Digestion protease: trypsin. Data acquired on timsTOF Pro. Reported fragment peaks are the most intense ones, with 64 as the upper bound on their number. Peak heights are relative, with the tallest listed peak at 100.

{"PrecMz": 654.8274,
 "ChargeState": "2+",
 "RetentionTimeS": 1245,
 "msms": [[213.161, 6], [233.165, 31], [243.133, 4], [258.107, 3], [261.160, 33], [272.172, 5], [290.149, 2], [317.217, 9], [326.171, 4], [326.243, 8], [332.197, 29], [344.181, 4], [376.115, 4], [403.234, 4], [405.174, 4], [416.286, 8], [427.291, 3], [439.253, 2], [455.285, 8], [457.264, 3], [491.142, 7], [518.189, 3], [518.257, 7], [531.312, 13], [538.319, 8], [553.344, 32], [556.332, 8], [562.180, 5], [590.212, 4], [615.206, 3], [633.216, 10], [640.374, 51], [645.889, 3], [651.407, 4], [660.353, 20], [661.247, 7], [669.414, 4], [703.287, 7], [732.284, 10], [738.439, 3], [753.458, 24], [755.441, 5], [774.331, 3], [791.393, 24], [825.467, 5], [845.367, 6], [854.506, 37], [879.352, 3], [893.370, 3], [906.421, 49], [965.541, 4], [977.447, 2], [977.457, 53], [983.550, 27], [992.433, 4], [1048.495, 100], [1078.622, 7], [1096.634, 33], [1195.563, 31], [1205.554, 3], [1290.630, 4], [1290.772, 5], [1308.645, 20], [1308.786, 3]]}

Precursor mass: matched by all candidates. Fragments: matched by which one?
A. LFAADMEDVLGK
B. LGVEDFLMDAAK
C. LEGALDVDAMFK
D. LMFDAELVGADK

A (LFAADMEDVLGK). Looking at matched b and y ions, we get 15 for A, 1 for B, 2 for C and 1 for D.

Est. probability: 99%
Marked peaks: 1048.495 y10, 977.457 y9, 906.421 y8, 261.160 b2, 233.165 a2, 1195.563 y11, 332.197 b3, 791.393 y7, 660.353 y6, 1308.645 precursor, 531.312 y5, 317.217 y3, 416.286 y4, 491.142 internal-DMED, 518.257 b5, 403.234 b4, 405.174 internal-FAAD, 376.115 internal-DME, 992.433 b9, 893.370 b8, 258.107 internal-AAD, 290.149 internal-FAA
Further peaks fit a co-eluting peptide: VILETLSPLAPR, charge 2, m/z 654.89; its peaks: 213.161 b2, 272.172 y2, 326.243 b3, 455.285 b4, 553.344 y5, 556.332 b5, 640.374 y6, 669.414 b6, 753.458 y7, 854.506 y8, 983.550 y9, 1096.634 y10